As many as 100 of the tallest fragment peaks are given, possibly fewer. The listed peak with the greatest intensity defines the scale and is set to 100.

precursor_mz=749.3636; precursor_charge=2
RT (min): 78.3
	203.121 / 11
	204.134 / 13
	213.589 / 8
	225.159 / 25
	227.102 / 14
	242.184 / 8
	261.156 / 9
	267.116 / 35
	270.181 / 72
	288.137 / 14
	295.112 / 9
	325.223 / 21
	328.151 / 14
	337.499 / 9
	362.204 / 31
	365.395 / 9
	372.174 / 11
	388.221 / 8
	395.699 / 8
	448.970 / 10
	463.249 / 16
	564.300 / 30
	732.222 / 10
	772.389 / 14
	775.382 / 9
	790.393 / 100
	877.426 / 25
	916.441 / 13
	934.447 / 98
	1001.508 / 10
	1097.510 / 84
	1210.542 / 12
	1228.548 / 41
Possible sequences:
* IGVMYGSPETTTGGK, probability 99%
PTMs: none | Molecular formula: C64H104N16O23S | Precursor mass error: -3.6 ppm | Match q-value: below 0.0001 | Protein's organism: Chlorobaculum tepidum
Peak labels: [(204.134, "y2"), (261.156, "y3"), (362.204, "y4"), (463.249, "y5"), (564.300, "y6"), (790.393, "y8"), (395.699, "y8++"), (877.426, "y9"), (1097.510, "y11"), (1228.548, "y12"), (270.181, "b3"), (772.389, "y8-H2O"), (1210.542, "y12-H2O"), (242.184, "a3"), (227.102, "internal PE"), (267.116, "internal MY-CO"), (288.137, "internal GVM"), (295.112, "internal MY"), (328.151, "internal PET")]

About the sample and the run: The sample originates from Chlorobaculum tepidum TLS. Recorded for this sample: material: whole cell lysate; time: 40 hours post incubation. The sample was digested using trypsin. Fragmentation | HCD.